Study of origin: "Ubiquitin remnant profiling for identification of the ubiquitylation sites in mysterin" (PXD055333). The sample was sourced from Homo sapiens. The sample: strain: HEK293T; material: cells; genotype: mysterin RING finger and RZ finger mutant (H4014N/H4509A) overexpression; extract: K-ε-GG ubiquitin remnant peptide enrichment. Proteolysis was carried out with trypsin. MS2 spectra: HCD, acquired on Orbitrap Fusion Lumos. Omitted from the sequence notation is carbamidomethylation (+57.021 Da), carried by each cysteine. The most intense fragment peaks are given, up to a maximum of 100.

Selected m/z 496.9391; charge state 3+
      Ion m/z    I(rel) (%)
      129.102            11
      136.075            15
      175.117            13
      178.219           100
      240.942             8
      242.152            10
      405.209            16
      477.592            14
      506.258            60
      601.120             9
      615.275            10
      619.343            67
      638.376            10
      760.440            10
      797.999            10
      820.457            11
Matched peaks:
175.117,y1+
242.152,b2+
405.209,y3+
506.258,y4+
619.343,y5+
Rank 1: LQDK[GG]ATVLTTER
Confidence in the match: 90%
Not ruled out: none
Precursor mass error: +0.7 ppm
Intensity explained: 44%
Bond coverage: 5 of 11
Protein match: Pre-mRNA-processing factor 19 (PRPF19, Q9UMS4)
Location: 176-187
Organism: Homo sapiens
Precursor neutral mass: 1487.795 Da